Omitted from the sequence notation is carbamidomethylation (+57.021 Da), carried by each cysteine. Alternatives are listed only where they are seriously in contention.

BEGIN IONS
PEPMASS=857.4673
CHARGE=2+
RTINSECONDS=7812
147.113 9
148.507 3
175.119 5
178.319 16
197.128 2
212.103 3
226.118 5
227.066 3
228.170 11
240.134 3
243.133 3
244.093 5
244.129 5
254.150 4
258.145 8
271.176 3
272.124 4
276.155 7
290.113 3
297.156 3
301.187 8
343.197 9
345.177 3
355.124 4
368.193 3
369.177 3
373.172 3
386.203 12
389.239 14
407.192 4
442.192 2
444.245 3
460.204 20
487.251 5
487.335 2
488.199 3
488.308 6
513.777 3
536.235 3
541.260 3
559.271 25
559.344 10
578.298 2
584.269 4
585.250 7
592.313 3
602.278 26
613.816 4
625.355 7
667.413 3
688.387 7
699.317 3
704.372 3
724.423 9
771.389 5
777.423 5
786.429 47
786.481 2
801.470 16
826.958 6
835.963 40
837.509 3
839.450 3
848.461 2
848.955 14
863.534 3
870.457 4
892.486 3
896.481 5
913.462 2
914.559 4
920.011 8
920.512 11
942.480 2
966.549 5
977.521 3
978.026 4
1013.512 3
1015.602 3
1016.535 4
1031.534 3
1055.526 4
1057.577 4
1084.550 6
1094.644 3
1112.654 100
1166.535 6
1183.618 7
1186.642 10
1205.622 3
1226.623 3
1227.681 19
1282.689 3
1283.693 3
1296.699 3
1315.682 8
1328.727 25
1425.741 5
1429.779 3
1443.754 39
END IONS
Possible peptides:
#1 [Carbamyl]-VKDTDPTILEAVLEK: high
Modified residues: carbamylation on the N-terminus | Chemical formula: C75H128N18O27 | Calculated mass: 1712.9196 Da | Precursor mass error: +0.2 ppm | Cleavages seen: 14 of 14 | Measured neutral mass: 1712.920 Da | Order not fixed by the main ion series: none
Fragment assignments: 1112.654: y(10), 786.429: y(14)^2, 1443.754: y(13), 602.278: b(5), 1328.727: y(12), 460.204: internal KDTD, 1227.681: y(11), 801.470: y(7), 848.955: precursor-17^2, 389.239: y(3), 386.203: b(3), 559.344: y(5), 147.113: y(1), 258.145: y(2)-18, 688.387: y(6), 276.155: y(2), 625.355: internal PTILEA, 585.250: b(5)-17, 488.308: y(4), 244.129: internal KD, 1425.741: y(13)-18, 487.251: b(4), 777.423: y(14)-18^2, 914.559: y(8), 613.816: b(11)^2, 584.269: b(5)-18, 254.150: b(2)-17, 243.133: internal LE, 1226.623: b(11), 1094.644: y(10)-18, 513.777: b(9)^2, 345.177: internal KDT, 369.177: b(3)-17, 271.176: b(2), 1015.602: y(9), 368.193: b(3)-18, 913.462: b(8), 848.461: precursor-18^2, 578.298: b(10)^2

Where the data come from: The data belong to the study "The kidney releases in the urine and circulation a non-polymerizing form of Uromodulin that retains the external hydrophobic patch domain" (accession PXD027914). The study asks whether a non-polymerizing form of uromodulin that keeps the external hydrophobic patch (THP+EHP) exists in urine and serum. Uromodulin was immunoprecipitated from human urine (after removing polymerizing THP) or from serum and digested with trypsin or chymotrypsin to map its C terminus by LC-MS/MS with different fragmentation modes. Sample details: organism: Homo sapiens; method: Orbitrap Fusion Lumos, trypsin digest, EThcD. For digestion, trypsin was used. Fragmentation was done with HCD.